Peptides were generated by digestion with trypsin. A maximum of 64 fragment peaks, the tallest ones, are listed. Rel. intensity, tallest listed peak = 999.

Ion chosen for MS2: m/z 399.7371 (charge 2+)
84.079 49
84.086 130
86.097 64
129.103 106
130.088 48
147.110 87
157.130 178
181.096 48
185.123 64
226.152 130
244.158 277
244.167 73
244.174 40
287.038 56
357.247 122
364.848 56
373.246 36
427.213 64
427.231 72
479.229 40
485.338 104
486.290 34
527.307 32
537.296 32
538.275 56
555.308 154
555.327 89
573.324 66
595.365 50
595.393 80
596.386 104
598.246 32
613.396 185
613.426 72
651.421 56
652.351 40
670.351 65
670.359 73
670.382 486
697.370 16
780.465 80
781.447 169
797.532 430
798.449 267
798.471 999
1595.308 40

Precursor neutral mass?
(m/z − 1.00728) × 2 = 797.460 Da.

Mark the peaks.
y1 +K	147.110
y2 +P	244.167
y4 +LE	486.290
y5 +S	573.324
y6 +P	670.382
b2 +KP	226.152
b5 +SLE	555.308
b6 +P	652.351
y1-H2O	129.103
y1-NH3	130.088
b5-H2O	537.296
b5-NH3	538.275
precursor	798.471
imm(K-NH3)	84.079
imm(L/I)	86.097

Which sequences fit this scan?
  KPSLEPK (prob. 0.95)

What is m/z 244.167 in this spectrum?
m/z 244.167 is identified as y2, representing the last 2 residues (PK), charge 1+.

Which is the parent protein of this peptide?
Cysteine--tRNA ligase (cysS, P41259, Helicobacter pylori), residues 106 to 112.